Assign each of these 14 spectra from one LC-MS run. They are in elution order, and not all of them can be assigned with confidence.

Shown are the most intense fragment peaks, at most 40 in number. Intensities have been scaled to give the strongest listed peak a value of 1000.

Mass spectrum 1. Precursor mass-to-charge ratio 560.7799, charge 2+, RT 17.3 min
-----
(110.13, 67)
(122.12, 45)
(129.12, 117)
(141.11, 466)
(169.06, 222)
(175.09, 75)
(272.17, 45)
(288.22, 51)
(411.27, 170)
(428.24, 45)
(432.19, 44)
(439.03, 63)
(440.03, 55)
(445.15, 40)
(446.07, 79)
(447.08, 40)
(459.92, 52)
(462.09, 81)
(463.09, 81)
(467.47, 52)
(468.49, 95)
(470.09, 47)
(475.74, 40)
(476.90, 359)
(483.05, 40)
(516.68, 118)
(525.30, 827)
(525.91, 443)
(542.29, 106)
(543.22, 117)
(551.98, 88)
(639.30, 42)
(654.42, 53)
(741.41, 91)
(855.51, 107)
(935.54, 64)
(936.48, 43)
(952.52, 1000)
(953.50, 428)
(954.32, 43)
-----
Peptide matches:
#1 APPNSQDHVR (confidence 0.99)
Modifications: none
Chemical formula: C46H73N17O16
Mass error: +2.8 ppm
Matched intensity: 68%
Species: Trypanosoma brucei
Order not shown by the fragments: Q6-D7, H8-V9
Labelled peaks:
m/z 110.13: immonium H
m/z 141.11: a2
m/z 169.06: b2
m/z 175.09: y1
m/z 411.27: y3
m/z 428.24: y7²⁺
m/z 476.90: y8²⁺
m/z 525.30: y9²⁺
m/z 551.98: precursor-H2O²⁺
m/z 654.42: y5
m/z 741.41: y6
m/z 855.51: y7
m/z 935.54: y8-NH3
m/z 936.48: y8-NH3 13C
m/z 952.52: y8
m/z 953.50: y8 13C

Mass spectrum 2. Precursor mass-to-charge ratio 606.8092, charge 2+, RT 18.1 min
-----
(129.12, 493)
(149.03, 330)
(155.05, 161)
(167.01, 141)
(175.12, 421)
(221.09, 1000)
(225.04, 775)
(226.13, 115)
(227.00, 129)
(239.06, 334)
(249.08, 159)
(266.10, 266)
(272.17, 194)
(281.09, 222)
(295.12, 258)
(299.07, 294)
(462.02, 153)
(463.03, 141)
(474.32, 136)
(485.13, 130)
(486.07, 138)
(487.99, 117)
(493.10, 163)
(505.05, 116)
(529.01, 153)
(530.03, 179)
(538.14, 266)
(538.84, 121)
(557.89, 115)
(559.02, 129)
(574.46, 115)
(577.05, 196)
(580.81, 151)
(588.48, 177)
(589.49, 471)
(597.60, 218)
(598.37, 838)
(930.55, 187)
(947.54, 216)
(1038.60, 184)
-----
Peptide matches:
#1 HQSIAEESRR (confidence 0.90)
Modifications: none
Chemical formula: C48H81N19O18
Mass error: +2.6 ppm
Matched intensity: 16%
Species: Trypanosoma brucei
Order not shown by the fragments: H1-Q2, S3-R9
Labelled peaks:
m/z 175.12: y1
m/z 249.08: b2-NH3
m/z 266.10: b2
m/z 474.32: y8²⁺
m/z 930.55: y8-NH3
m/z 947.54: y8
m/z 1038.60: b9

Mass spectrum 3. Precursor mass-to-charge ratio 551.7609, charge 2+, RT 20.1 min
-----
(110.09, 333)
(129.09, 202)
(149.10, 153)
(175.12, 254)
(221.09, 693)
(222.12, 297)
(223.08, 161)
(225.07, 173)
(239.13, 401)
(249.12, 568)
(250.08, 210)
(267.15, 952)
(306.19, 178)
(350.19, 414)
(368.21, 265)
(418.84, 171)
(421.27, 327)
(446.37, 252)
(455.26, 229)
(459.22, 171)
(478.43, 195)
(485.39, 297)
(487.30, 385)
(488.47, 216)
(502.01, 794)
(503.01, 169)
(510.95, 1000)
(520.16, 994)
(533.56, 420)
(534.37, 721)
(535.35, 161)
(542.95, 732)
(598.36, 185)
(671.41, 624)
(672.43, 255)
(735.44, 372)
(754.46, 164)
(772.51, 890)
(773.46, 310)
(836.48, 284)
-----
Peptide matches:
#1 EHTHLYM(+15.99)R (confidence 0.99)
Modifications: oxidation on M7
Chemical formula: C47H71N15O14S
Mass error: +4.2 ppm
Matched intensity: 37%
Species: Trypanosoma brucei
Order not shown by the fragments: E1-H2, Y6-M7
Labelled peaks:
m/z 110.09: immonium H
m/z 175.12: y1
m/z 239.13: a2
m/z 249.12: b2-H2O
m/z 267.15: b2
m/z 350.19: b3-H2O
m/z 368.21: b3
m/z 418.84: y6²⁺
m/z 478.43: y7-H2O²⁺
m/z 485.39: y3
m/z 487.30: y7²⁺ or b4-H2O
m/z 542.95: precursor-H2O²⁺
m/z 598.36: y4
m/z 735.44: y5
m/z 836.48: y6

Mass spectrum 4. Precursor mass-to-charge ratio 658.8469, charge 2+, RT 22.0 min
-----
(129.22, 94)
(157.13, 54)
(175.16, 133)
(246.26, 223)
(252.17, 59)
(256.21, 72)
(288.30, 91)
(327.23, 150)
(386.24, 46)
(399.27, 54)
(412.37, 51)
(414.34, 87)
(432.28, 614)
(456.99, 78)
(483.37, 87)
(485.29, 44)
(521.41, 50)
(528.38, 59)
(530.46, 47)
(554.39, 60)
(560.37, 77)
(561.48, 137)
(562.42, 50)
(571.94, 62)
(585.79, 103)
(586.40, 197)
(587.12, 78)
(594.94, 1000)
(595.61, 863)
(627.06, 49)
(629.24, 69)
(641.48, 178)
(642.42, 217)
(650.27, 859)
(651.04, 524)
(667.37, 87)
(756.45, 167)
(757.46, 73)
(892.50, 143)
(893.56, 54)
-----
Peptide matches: unassigned

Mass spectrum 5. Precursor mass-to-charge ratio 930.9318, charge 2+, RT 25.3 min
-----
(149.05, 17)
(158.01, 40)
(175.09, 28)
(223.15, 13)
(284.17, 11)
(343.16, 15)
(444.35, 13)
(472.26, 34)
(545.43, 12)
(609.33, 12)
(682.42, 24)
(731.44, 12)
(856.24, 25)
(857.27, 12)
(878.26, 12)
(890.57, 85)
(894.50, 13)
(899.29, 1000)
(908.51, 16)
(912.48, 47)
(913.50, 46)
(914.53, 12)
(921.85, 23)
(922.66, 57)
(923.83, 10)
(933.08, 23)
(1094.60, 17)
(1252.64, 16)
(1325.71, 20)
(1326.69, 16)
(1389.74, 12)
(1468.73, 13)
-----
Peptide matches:
#1 RGEEPLPEQSESEM(+15.99)AR (confidence 0.90)
Modifications: oxidation on M14
Chemical formula: C74H121N23O31S
Mass error: +9.2 ppm
Matched intensity: 17%
Species: Trypanosoma brucei
Order not shown by the fragments: R1-E4, P5-L6, P7-E8, Q9-E11, S12-E13, M14-A15
Labelled peaks:
m/z 158.01: y1-NH3
m/z 175.09: y1
m/z 472.26: b4
m/z 609.33: y5
m/z 682.42: b6
m/z 890.57: b8-H2O
m/z 908.51: b8
m/z 921.85: precursor-H2O²⁺
m/z 1252.64: b11
m/z 1468.73: b13

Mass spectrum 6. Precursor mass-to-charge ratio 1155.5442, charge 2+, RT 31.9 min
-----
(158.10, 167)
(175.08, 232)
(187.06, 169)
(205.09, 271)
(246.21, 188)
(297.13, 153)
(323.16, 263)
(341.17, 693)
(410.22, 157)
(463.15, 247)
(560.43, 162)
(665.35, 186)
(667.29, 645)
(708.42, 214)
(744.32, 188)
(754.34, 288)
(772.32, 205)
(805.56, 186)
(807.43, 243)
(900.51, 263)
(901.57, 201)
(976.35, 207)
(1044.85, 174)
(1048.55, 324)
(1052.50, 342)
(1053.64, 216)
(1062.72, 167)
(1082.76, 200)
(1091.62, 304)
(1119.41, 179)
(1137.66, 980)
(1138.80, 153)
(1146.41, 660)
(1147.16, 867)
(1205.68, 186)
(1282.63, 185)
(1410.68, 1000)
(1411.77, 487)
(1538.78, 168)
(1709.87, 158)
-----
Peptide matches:
#1 WGVGSDGLKPSSSPSNSPGGDHGK (confidence 0.90)
Modifications: none
Chemical formula: C97H148N30O36
Mass error: +2.9 ppm
Matched intensity: 49%
Species: Trypanosoma brucei
Order not shown by the fragments: G2-L8, P10-S13, P14-S17, P18-D21, H22-G23
Labelled peaks:
m/z 187.06: y2-NH3
m/z 323.16: y3-H2O
m/z 341.17: y3
m/z 667.29: y7
m/z 744.32: a8
m/z 754.34: y8 or b8-H2O
m/z 772.32: b8
m/z 900.51: b9
m/z 1052.50: y11
m/z 1053.64: y11 13C
m/z 1062.72: y23²⁺
m/z 1082.76: b23²⁺
m/z 1146.41: precursor-H2O²⁺
m/z 1410.68: y15
m/z 1411.77: y15 13C
m/z 1538.78: y16

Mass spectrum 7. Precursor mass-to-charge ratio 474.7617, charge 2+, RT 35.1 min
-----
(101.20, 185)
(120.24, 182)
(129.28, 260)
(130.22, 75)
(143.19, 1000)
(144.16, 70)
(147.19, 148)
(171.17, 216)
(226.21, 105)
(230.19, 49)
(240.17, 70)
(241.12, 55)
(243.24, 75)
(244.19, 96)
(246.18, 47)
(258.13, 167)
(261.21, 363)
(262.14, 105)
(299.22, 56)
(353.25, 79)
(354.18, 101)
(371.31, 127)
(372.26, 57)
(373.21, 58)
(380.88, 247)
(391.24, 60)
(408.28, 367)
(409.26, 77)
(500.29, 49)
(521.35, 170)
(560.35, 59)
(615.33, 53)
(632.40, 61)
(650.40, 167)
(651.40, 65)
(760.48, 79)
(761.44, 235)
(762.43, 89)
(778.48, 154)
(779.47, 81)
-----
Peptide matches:
#1 AVQEIFNK (confidence 0.99)
Modifications: none
Chemical formula: C43H69N11O13
Mass error: +1.3 ppm
Matched intensity: 69%
Species: Trypanosoma brucei
Order not shown by the fragments: A1-V2
Labelled peaks:
m/z 120.24: immonium F
m/z 143.19: a2
m/z 147.19: y1
m/z 171.17: b2
m/z 243.24: y2-H2O
m/z 244.19: y2-NH3
m/z 261.21: y2
m/z 299.22: b3
m/z 380.88: y6-H2O²⁺
m/z 391.24: y3-NH3
m/z 408.28: y3
m/z 409.26: y3 13C
m/z 521.35: y4
m/z 632.40: y5-H2O
m/z 650.40: y5
m/z 651.40: y5 13C
m/z 760.48: y6-H2O
m/z 761.44: y6-NH3
m/z 762.43: y6-NH3 13C
m/z 778.48: y6
m/z 779.47: y6 13C

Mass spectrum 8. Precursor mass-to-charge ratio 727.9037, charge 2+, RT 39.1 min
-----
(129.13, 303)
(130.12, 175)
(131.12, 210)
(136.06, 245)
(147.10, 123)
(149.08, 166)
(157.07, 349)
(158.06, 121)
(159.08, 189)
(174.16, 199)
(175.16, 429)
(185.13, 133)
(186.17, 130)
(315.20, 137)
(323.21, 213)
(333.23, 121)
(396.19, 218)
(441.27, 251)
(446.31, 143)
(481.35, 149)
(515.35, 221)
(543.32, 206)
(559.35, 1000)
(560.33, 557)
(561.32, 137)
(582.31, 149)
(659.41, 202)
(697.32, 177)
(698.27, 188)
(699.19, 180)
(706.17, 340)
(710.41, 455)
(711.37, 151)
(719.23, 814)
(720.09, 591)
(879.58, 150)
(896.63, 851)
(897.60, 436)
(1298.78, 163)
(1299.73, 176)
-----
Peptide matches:
#1 RPTVTLLDTPGER (confidence 0.90)
Modifications: none
Chemical formula: C62H107N19O21
Mass error: +2.7 ppm
Matched intensity: 43%
Species: Trypanosoma brucei
Order not shown by the fragments: P2-D8, T9-E12
Labelled peaks:
m/z 129.13: a1
m/z 157.07: y1-H2O
m/z 175.16: y1
m/z 441.27: y4-NH3
m/z 559.35: y5
m/z 719.23: precursor-H2O²⁺
m/z 879.58: b8-NH3
m/z 896.63: b8
m/z 897.60: b8 13C
m/z 1298.78: y12

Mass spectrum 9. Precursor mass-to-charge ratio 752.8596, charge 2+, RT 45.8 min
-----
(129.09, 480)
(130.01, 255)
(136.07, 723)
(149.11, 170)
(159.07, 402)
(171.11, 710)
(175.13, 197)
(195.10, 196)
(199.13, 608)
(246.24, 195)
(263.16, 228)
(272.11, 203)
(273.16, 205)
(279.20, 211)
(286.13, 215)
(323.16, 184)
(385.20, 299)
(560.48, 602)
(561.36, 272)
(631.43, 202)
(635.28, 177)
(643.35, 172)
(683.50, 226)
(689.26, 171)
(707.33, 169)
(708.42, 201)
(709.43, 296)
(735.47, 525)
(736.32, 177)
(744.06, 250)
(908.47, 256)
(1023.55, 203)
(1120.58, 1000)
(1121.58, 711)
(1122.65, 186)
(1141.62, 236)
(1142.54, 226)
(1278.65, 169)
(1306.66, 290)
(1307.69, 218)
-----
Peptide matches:
#1 VVADPDAEC(+57.02)YLPR (confidence 0.99)
Modifications: carbamidomethylation on C9
Chemical formula: C65H101N17O22S
Mass error: +1.2 ppm
Matched intensity: 47%
Species: Trypanosoma brucei
Order not shown by the fragments: A3-D4, A7-E8, C9-L11
Labelled peaks:
m/z 136.07: immonium Y
m/z 171.11: a2
m/z 175.13: y1
m/z 199.13: b2
m/z 272.11: y2
m/z 385.20: b4 or y3
m/z 708.42: y5
m/z 744.06: precursor-H2O²⁺
m/z 908.47: y7
m/z 1023.55: y8
m/z 1120.58: y9
m/z 1121.58: y9 13C
m/z 1306.66: y11
m/z 1307.69: y11 13C

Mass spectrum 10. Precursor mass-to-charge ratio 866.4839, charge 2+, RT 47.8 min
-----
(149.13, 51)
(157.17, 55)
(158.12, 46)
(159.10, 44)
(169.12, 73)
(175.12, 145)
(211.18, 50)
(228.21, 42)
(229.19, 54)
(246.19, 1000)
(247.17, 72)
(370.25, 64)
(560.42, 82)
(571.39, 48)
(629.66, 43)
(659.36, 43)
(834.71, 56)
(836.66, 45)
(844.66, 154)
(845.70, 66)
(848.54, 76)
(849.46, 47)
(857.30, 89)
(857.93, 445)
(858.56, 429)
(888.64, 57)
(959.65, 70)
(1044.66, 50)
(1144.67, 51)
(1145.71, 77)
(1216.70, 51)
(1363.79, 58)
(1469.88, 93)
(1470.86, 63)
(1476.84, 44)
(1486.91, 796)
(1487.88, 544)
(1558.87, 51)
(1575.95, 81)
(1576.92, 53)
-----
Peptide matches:
#1 RVLFATSIAGQNLDAR (confidence 0.99)
Modifications: none
Chemical formula: C75H126N24O23
Mass error: +6.0 ppm
Matched intensity: 75%
Species: Trypanosoma brucei
Order not shown by the fragments: S7-I8, G10-Q11, N12-D14
Labelled peaks:
m/z 157.17: y1-H2O
m/z 175.12: y1
m/z 229.19: y2-NH3
m/z 246.19: y2
m/z 571.39: y5-NH3
m/z 844.66: y8
m/z 845.70: y8 13C
m/z 857.93: precursor-H2O²⁺
m/z 888.64: b8
m/z 959.65: b9
m/z 1044.66: y10
m/z 1144.67: b11
m/z 1145.71: y11
m/z 1216.70: y12
m/z 1363.79: y13
m/z 1469.88: b14-NH3
m/z 1470.86: b14-NH3 13C
m/z 1476.84: y14
m/z 1486.91: b14
m/z 1487.88: b14 13C
m/z 1558.87: y15-NH3
m/z 1575.95: y15
m/z 1576.92: y15 13C

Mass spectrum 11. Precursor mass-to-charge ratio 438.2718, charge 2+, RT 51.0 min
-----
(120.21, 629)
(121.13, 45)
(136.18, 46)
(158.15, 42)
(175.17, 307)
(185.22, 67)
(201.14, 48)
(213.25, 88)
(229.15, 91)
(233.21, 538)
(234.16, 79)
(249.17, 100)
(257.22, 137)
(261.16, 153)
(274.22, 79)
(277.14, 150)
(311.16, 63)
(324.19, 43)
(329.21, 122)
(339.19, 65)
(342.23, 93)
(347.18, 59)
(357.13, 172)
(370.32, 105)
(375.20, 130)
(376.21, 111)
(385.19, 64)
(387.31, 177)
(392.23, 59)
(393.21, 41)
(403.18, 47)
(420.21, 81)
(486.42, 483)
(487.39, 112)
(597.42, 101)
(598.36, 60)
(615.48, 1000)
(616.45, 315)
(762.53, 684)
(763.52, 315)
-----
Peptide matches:
#1 IFEVLVR (confidence 0.99)
Modifications: none
Chemical formula: C42H70N10O10
Mass error: +1.6 ppm
Matched intensity: 73%
Species: Trypanosoma brucei
Order not shown by the fragments: none
Labelled peaks:
m/z 120.21: immonium F
m/z 158.15: y1-NH3
m/z 175.17: y1
m/z 233.21: a2
m/z 257.22: y2-NH3
m/z 261.16: b2
m/z 274.22: y2
m/z 370.32: y3-NH3
m/z 387.31: y3
m/z 486.42: y4
m/z 487.39: y4 13C
m/z 597.42: y5-H2O
m/z 615.48: y5
m/z 616.45: y5 13C
m/z 762.53: y6
m/z 763.52: y6 13C

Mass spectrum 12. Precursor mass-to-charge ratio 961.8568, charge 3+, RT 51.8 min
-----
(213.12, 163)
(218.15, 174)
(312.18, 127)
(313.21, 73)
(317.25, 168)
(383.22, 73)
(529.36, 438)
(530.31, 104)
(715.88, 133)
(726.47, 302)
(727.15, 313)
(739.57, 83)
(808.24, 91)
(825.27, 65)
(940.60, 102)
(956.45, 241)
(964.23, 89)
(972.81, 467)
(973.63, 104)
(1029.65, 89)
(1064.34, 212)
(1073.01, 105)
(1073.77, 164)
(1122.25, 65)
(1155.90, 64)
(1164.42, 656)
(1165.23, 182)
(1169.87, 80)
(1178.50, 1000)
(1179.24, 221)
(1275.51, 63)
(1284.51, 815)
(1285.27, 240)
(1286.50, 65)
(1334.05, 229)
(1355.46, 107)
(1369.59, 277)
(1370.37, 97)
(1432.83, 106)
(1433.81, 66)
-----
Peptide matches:
#1 RRPPHLAPLALNDYTLDNSPIPDVAK (confidence 0.90)
Modifications: none
Chemical formula: C129H207N37O38
Mass error: +2.9 ppm
Matched intensity: 61%
Species: Trypanosoma brucei
Order not shown by the fragments: R1-D13, T15-D17, P20-I21, P22-D23
Labelled peaks:
m/z 218.15: y2
m/z 317.25: y3
m/z 529.36: y5
m/z 530.31: y5 13C
m/z 715.88: b19³⁺
m/z 726.47: b13²⁺
m/z 739.57: y7
m/z 808.24: b14²⁺
m/z 940.60: y9
m/z 972.81: b17²⁺
m/z 1029.65: b18²⁺
m/z 1064.34: y20²⁺ or b19-H2O²⁺
m/z 1073.01: b19²⁺
m/z 1178.50: b21²⁺
m/z 1284.51: b23²⁺
m/z 1334.05: b24²⁺
m/z 1355.46: y25-H2O²⁺
m/z 1369.59: b25²⁺
m/z 1432.83: y13

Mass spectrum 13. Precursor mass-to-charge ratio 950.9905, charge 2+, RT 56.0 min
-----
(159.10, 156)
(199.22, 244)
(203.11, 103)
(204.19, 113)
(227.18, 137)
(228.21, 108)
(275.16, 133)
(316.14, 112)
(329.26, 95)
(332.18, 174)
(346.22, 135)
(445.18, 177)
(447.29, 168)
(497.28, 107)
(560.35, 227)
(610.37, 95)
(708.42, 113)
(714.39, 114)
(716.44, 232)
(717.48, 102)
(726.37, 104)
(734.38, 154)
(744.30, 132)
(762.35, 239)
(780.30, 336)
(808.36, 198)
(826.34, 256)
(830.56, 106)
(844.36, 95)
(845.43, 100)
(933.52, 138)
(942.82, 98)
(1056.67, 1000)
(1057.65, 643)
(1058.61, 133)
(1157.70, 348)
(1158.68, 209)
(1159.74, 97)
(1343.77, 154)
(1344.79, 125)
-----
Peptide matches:
#1 LLSDEWTPENGVLTAAGK (confidence 0.99)
Modifications: none
Chemical formula: C84H133N21O29
Mass error: +4.5 ppm
Matched intensity: 62%
Order not shown by the fragments: S3-E5, P8-E9, G11-V12, G17-K18
Labelled peaks:
m/z 159.10: immonium W
m/z 199.22: a2
m/z 204.19: y2
m/z 227.18: b2
m/z 275.16: y3
m/z 329.26: y4-NH3
m/z 346.22: y4
m/z 447.29: y5
m/z 560.35: y6
m/z 716.44: y8
m/z 717.48: y8 13C
m/z 726.37: b6-H2O
m/z 744.30: b6
m/z 830.56: y9
m/z 845.43: b7
m/z 1056.67: y11
m/z 1057.65: y11 13C
m/z 1157.70: y12
m/z 1158.68: y12 13C
m/z 1343.77: y13
m/z 1344.79: y13 13C

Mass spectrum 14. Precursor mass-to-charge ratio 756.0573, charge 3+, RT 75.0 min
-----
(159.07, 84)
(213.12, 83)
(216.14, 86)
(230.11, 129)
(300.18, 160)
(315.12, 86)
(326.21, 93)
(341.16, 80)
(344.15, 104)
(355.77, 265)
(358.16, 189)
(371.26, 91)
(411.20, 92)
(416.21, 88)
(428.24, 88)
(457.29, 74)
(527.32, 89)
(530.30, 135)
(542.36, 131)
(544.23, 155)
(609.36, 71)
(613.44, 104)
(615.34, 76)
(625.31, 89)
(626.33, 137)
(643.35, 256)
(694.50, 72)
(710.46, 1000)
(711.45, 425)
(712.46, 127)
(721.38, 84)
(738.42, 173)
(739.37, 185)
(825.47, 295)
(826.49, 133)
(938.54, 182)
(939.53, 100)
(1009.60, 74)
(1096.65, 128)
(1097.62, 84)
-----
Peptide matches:
#1 DNQWVILETASALDPAGNPVR (confidence 0.99)
Modifications: none
Chemical formula: C99H156N28O33
Mass error: +4.9 ppm
Matched intensity: 77%
Species: Trypanosoma brucei
Order not shown by the fragments: D1-N2, I6-A10, G17-N18, P19-R21
Labelled peaks:
m/z 159.07: immonium W
m/z 213.12: b2-NH3
m/z 230.11: b2
m/z 341.16: b3-NH3
m/z 355.77: y7²⁺
m/z 358.16: b3
m/z 371.26: y3
m/z 527.32: b4-NH3
m/z 542.36: y5
m/z 544.23: b4
m/z 613.44: y6
m/z 615.34: a5
m/z 625.31: b5-H2O
m/z 643.35: b5
m/z 710.46: y7
m/z 711.45: y7 13C
m/z 721.38: b13²⁺
m/z 738.42: b6-H2O
m/z 739.37: b6-NH3
m/z 825.47: y8
m/z 826.49: y8 13C
m/z 938.54: y9
m/z 939.53: y9 13C
m/z 1009.60: y10
m/z 1096.65: y11
m/z 1097.62: y11 13C

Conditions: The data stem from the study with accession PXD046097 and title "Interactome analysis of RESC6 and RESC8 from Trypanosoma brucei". Source organism: Trypanosoma brucei. Sample details: strain: procyclic form 29-13; material: mitochondrial extract; extract: streptavidin pulldown of biotinylated proteins; genotype: RESC6-TurboID, RESC14 RNAi. Protein cleavage by trypsin. Data were collected with HCD fragmentation on Orbitrap Fusion Lumos. MS2 resolution: low (0.5 m/z tolerance).